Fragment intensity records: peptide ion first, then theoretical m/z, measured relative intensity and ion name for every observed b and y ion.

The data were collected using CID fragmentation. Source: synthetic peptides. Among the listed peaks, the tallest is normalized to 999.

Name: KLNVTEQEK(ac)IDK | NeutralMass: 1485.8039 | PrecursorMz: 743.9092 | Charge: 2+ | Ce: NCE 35
peak_mz;rel. int.;Annotation
242.186;30;b2
262.140;120;y2
356.229;20;b3
375.224;100;y3
455.298;90;b4
516.764;10;y8^2
545.329;220;y4
556.345;70;b5
566.298;10;y9^2
613.343;20;b10^2
623.320;10;y10^2
670.856;30;b11^2
674.372;130;y5
679.862;60;y11^2
685.388;170;b6
802.430;240;y6
813.446;90;b7
931.473;290;y7
942.489;140;b8
1032.521;999;y8
1112.595;170;b9
1131.589;220;y9
1225.679;410;b10
1245.632;539;y10
1340.706;360;b11
1358.716;410;y11
//

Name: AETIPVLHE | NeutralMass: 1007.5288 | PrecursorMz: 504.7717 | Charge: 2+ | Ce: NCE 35
peak_mz;rel. int.;Annotation
201.087;140;b2
285.119;40;y2
297.666;40;y5^2
302.135;110;b3
354.208;10;y6^2
398.203;110;y3
404.732;20;y7^2
415.219;290;b4
431.245;20;b8^2
469.253;30;y8^2
512.271;20;b5
594.325;999;y5
611.340;20;b6
707.409;90;y6
724.424;10;b7
808.456;320;y7
861.483;20;b8
//

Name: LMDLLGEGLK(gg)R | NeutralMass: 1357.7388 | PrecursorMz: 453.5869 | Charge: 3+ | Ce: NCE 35
peak_mz;rel. int.;Annotation
175.119;30;y1
245.132;110;b2
265.674;50;y3^2
294.185;70;y4^2
358.706;30;y5^2
360.159;60;b3
387.217;130;y6^2
417.257;130;y2
443.759;220;y7^2
473.243;40;b4
500.301;130;y8^2
530.341;240;y3
557.814;999;y9^2
586.327;50;b5
587.362;140;y4
592.821;10;b10^2
623.335;290;y10^2
643.348;20;b6
716.405;20;y5
772.391;20;b7
773.426;90;y6
829.412;20;b8
886.510;10;y7
//

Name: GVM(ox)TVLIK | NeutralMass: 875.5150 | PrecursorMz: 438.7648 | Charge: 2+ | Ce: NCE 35
peak_mz;rel. int.;Annotation
147.113;70;y1
157.097;220;b2
236.678;60;y4^2
260.197;80;y2
304.133;140;b3
360.720;729;y6^2
373.281;130;y3
405.180;30;b4
410.254;90;y7^2
472.349;60;y4
504.249;60;b5
573.397;330;y5
617.333;80;b6
720.432;999;y6
730.417;190;b7
//

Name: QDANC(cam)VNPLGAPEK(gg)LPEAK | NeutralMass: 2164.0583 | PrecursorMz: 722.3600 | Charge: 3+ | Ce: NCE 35
peak_mz;rel. int.;Annotation
218.150;70;y2
244.093;30;b2
315.130;30;b3
400.237;30;y6^2
429.173;50;b4
444.245;340;y4
464.759;10;y7^2
513.285;999;y8^2
548.803;200;y9^2
557.329;90;y5
577.314;180;y10^2
589.203;70;b5
633.856;40;y11^2
682.383;539;y12^2
688.272;50;b6
739.404;430;y13^2
788.938;290;y14^2
799.467;60;y6
802.315;190;b7
804.875;40;b14^2
861.417;120;b15^2
868.954;200;y15^2
899.368;20;b8
925.975;220;y16^2
928.510;30;y7
961.494;270;y17^2
974.465;90;b17^2
1009.984;30;b18^2
1012.452;40;b9
1019.007;50;y18^2
1025.563;729;y8
1069.473;30;b10
1096.600;60;y9
1140.510;90;b11
1153.621;300;y10
1266.705;10;y11
1363.758;20;y12
//

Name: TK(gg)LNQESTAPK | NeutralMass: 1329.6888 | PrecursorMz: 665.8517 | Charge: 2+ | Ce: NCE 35
peak_mz;rel. int.;Annotation
244.166;370;y2
315.203;110;y3
316.666;10;y6^2
344.193;270;b2
416.250;50;y4
457.277;230;b3
458.230;40;b7^2
503.282;180;y5
544.273;10;b9^2
571.320;50;b4
592.799;30;b10^2
615.328;110;y10^2
632.325;210;y6
699.378;60;b5
760.384;110;y7
828.421;110;b6
874.427;500;y8
915.453;30;b7
987.511;999;y9
1016.501;110;b8
1087.538;609;b9
1184.591;30;b10
//

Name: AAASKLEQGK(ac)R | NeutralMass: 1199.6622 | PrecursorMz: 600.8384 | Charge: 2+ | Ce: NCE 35
peak_mz;rel. int.;Annotation
175.119;30;y1
214.119;30;b3
301.151;90;b4
345.224;60;y2
386.719;10;y6^2
400.219;20;b8^2
402.246;240;y3
428.730;30;b9^2
429.246;130;b5
450.767;180;y7^2
494.283;360;y8^2
530.305;979;y4
542.330;240;b6
565.320;130;y10^2
659.347;609;y5
671.372;180;b7
772.431;999;y6
799.431;80;b8
856.452;20;b9
900.526;170;y7
987.558;100;y8
1026.558;80;b10
1058.595;50;y9
//

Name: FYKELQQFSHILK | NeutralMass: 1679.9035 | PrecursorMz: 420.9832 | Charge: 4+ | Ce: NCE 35
peak_mz;rel. int.;Annotation
130.602;30;y2^2
147.113;40;y1
255.674;30;y4^2
260.197;50;y2
284.642;90;b4^2
299.190;30;y5^2
311.139;90;b2
334.191;20;y8^3
341.184;40;b5^2
371.885;30;y9^3
372.724;110;y6^2
373.281;110;y3
405.213;90;b6^2
414.900;150;y10^3
436.753;70;y7^2
439.234;20;b3
457.598;999;y11^3
469.243;50;b7^2
474.579;20;b11^3
500.782;80;y8^2
510.340;120;y4
511.952;549;y12^3
512.273;839;b12^3
557.324;70;y9^2
568.277;40;b4
586.293;10;b9^2
597.372;80;y5
621.846;130;y10^2
654.822;40;b10^2
681.361;30;b5
685.893;30;y11^2
711.364;80;b11^2
744.440;50;y6
809.419;10;b6
872.499;20;y7
//

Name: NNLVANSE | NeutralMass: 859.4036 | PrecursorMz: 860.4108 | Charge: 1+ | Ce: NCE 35
peak_mz;rel. int.;Annotation
342.177;597;b3
349.135;65;y3
420.173;65;y4
441.246;986;b4
512.283;714;b5
519.241;441;y5
626.326;661;b6
632.325;532;y6
713.358;999;b7
746.368;246;y7
//

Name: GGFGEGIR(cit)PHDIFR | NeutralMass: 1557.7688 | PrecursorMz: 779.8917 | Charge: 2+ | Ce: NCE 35
peak_mz;rel. int.;Annotation
262.119;40;b3
319.140;30;b4
322.187;170;y2
388.190;20;b8^2
435.271;769;y3
436.717;20;b9^2
448.183;150;b5
471.251;170;y7^2
505.204;90;b6
550.298;460;y4
556.304;250;y9^2
562.760;30;b11^2
618.288;480;b7
619.302;330;b12^2
649.336;200;y11^2
687.357;150;y5
692.836;20;b13^2
722.870;60;y12^2
751.381;400;y13^2
784.410;999;y6
872.426;40;b9
941.495;829;y7
1009.485;210;b10
1054.579;100;y8
1111.601;370;y9
1124.512;220;b11
1237.596;210;b12
1240.643;40;y10
1297.665;40;y11
1384.664;200;b13
//

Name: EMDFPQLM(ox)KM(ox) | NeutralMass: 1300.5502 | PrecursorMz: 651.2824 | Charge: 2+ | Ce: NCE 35
peak_mz;rel. int.;Annotation
261.090;30;b2
294.148;170;y2
376.117;40;b3
390.193;170;y6^2
441.184;180;y3
463.727;160;y7^2
521.241;90;y8^2
523.186;70;b4
554.268;160;y4
568.759;70;b9^2
586.761;20;y9^2
620.238;270;b5
682.326;40;y5
748.297;40;b6
779.379;999;y6
861.381;40;b7
926.447;110;y7
1008.417;50;b8
1041.474;110;y8
1136.511;80;b9
//

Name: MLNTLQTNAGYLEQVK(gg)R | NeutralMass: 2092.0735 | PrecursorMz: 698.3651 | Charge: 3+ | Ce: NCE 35
peak_mz;rel. int.;Annotation
245.132;120;b2
322.696;20;y4^2
359.175;70;b3
387.217;30;y5^2
417.257;220;y2
443.759;70;y6^2
460.222;100;b4
516.325;190;y3
525.291;50;y7^2
553.801;90;y8^2
573.307;180;b5
589.320;130;y9^2
644.384;230;y4
646.341;250;y10^2
760.894;929;y12^2
773.426;220;y5
802.413;70;b7
817.436;569;y13^2
867.960;290;y14^2
886.510;160;y6
916.456;320;b8
924.982;999;y15^2
959.988;30;b16^2
981.524;100;y16^2
987.493;40;b9
1044.514;60;b10
1049.574;50;y7
1106.595;40;y8
1177.632;20;y9
1207.578;50;b11
1320.662;20;b12
//